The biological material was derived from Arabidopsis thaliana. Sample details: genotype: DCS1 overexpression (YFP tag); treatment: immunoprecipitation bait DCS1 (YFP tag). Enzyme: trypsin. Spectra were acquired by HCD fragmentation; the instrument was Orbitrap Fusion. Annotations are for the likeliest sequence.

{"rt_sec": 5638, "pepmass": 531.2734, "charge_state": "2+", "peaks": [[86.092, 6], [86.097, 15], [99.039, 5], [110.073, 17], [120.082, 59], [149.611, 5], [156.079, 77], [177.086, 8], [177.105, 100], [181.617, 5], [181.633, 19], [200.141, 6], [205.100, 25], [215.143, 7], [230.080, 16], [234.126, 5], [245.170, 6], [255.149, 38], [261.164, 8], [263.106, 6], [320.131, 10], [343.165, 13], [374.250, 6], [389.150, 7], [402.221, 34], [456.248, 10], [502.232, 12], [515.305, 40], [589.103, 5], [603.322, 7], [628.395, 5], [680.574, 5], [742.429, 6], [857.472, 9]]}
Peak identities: imm. L/I at 86.097, imm. H at 110.073, imm. F at 120.082, y1 at 156.079, a2 at 177.105, b2 at 205.100, int(DN) at 230.080, y2 at 255.149, int(IF) at 261.164, int(FD) at 263.106, b3 at 320.131, int(DNI) at 343.165, int(IIF) at 374.250, y3 at 402.221, int(DNII) at 456.248, y4 at 515.305, y5 at 628.395, y6 at 742.429, y7 at 857.472
Peptide candidates:
1. GFDNIIFVH (almost certain, 99%)
Elemental formula: C51H72N12O13
Monoisotopic mass: 1060.5342 Da
Mass error: -1.8 ppm
Intensity explained: 82%
Bond coverage: 7 of 8
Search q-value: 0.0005
Stretches of unproven order: G1-F2